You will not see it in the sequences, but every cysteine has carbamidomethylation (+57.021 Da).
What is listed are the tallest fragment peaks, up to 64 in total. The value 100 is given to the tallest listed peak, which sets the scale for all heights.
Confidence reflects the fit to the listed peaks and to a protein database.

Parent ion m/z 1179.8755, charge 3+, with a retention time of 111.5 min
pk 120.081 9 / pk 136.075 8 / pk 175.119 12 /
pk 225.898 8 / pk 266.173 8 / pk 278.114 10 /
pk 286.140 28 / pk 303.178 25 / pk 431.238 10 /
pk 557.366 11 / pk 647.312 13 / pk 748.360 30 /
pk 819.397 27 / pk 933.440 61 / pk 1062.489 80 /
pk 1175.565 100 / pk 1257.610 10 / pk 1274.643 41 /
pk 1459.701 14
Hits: {"GEVLQNLTEFQFSCMMYNAVLENATSEQGAR": "probable"}
Modified residues: only the fixed ones
Calculated monoisotopic mass: 3536.6010 Da
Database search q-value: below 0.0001
Protein: ATP synthase subunit gamma, mitochondrial (A0A3Q7FRU0)
Residues: 259-289
Protein's organism: Solanum lycopersicum
Neutral mass: 3536.605 Da
Fragment matches: 120.081 imm F | 136.075 imm Y | 175.119 y1 | 278.114 internal YN | 286.140 b3 | 303.178 y3 | 431.238 y4 | 647.312 y6 | 748.360 y7 | 819.397 y8 | 933.440 y9 | 1062.489 y10 | 1175.565 y11 | 1257.610 y12-NH3 | 1274.643 y12

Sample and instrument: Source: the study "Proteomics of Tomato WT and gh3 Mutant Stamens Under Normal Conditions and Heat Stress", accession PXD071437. The sample comes from Solanum lycopersicum. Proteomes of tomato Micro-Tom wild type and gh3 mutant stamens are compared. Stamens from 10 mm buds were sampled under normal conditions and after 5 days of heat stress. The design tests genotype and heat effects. The sample: strain: Micro-Tom; material: stamens from 10 mm floral buds. Cleaved with trypsin. Mass spectrometer: Q Exactive.